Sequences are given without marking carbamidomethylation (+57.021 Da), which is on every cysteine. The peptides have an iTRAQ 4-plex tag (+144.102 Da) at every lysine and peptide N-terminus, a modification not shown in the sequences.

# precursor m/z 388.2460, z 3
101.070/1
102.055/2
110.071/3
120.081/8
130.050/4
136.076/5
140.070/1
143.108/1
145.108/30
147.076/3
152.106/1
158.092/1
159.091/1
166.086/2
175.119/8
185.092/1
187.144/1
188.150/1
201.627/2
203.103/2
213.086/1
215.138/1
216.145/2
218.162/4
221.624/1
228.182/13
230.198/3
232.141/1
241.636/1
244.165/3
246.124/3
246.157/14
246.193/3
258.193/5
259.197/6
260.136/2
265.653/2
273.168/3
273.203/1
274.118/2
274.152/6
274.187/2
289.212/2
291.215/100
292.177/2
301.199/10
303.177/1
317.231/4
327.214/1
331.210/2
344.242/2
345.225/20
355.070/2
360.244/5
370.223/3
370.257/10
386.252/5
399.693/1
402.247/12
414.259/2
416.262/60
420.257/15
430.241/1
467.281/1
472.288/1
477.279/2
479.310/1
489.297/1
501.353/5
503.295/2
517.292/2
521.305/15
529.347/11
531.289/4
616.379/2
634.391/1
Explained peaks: 291.215 y1 +K | 420.257 y2 +E | 521.305 y3 +T | 634.391 y4 +L | 246.157 b1 +T | 345.225 b2 +V | 416.262 b3 +A | 529.347 b4 +L | 273.203 y1-H2O | 274.187 y1-NH3 | 402.247 y2-H2O | 201.627 y2-H2O++ | 503.295 y3-H2O | 616.379 y4-H2O | 327.214 b2-H2O | 218.162 a1 | 317.231 a2 | 501.353 a4 | 187.144 int(LT-CO) | 215.138 int(LT) | 102.055 imm E | 145.108 whole tag
Proposed sequence: TVALLTEK
Match probability: 99%
Chemical formula: C47[13C]6H95N11[15N]2O15
Mass error: -4.4 ppm
Cleavages seen: 7 of 7
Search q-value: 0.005
Species: Mus musculus
Neutral mass: 1161.716 Da
Order not shown by the fragments: none

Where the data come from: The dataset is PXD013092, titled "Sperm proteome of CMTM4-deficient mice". The sample under study is from Mus musculus. The sample: material: sperm; itraq mix: Cmtm4 knockout and wild type. Enzyme used for proteolysis: trypsin. The peptides were measured on Q Exactive.